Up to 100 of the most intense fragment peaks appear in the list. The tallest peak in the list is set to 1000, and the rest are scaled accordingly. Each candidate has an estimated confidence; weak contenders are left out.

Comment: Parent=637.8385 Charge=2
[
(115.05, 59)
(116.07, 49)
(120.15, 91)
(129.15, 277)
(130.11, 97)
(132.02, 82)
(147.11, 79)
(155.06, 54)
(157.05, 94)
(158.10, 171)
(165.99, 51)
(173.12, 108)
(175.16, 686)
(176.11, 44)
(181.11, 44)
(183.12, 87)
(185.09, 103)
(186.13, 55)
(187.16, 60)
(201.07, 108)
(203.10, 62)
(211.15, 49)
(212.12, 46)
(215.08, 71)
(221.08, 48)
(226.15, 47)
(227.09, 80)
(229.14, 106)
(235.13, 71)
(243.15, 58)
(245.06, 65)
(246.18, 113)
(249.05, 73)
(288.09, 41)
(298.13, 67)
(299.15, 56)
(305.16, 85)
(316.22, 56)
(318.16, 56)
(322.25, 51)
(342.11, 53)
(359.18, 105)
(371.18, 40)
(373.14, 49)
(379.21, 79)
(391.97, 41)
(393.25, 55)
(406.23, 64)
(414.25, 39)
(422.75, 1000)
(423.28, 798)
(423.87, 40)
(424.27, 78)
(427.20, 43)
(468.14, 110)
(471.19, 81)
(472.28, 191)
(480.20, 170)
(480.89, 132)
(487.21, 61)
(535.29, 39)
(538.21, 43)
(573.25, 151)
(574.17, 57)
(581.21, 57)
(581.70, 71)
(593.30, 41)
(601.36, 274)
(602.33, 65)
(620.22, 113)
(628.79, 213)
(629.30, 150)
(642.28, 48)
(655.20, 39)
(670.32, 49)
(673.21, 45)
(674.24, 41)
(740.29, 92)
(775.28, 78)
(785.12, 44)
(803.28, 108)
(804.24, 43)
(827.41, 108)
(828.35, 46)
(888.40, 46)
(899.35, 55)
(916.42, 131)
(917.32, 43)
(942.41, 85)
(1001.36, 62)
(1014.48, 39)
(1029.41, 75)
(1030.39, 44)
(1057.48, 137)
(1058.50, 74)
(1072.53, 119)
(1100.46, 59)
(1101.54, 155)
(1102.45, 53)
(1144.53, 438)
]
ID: LSDDSRELLAR - firm, 99%
Formula: C52H91N17O20; Monoisotopic mass: 1273.6626 Da; Precursor mass error: -0.1 ppm; Share of listed intensity explained: 51%; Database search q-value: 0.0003; Organism: Escherichia coli; Residues the ladder does not order: L1-S2
Ions assigned: y1-H2O at 157.05 | y1-NH3 at 158.10 | a2 at 173.12 | y1 at 175.16 | b2-H2O at 183.12 | b2 at 201.07 | y2-NH3 at 229.14 | y2 at 246.18 | a3 at 288.09 | b3-H2O at 298.13 | b3 at 316.22 | y3 at 359.18 | y6++ at 379.21 | y7++ at 422.75 | y4 at 472.28 | y8++ at 480.20 | y5 at 601.36 | y5 isotope at 602.33 | precursor-H2O++ at 628.79 | b7 at 803.28 | b7 isotope at 804.24 | y7-NH3 at 827.41 | y7-NH3 isotope at 828.35 | a8 at 888.40 | b8-NH3 at 899.35 | b8 at 916.42 | b8 isotope at 917.32 | y8-NH3 at 942.41 | b9 at 1029.41 | b9 isotope at 1030.39 | y9-NH3 at 1057.48 | y9-NH3 isotope at 1058.50 | a10 at 1072.53 | b10 at 1100.46 | y10-NH3 at 1144.53

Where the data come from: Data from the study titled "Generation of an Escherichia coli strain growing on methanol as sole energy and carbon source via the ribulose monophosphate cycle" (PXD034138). Derived from Escherichia coli. The study compares the proteome of an ancestral methanol-dependent Escherichia coli strain (BW25113 ΔfrmA ΔtpiA expressing mdh, hps and phi) grown on methanol plus pyruvate with that of an evolved synthetic methylotroph grown on methanol alone. Five biological replicate cultures per strain were harvested at mid-exponential phase and analysed by label-free proteomics. Sample details: material: cells. Cleavage enzyme: trypsin. Which instrument? Orbitrap Fusion Lumos. The fragment scans are low resolution (about ±0.5 m/z).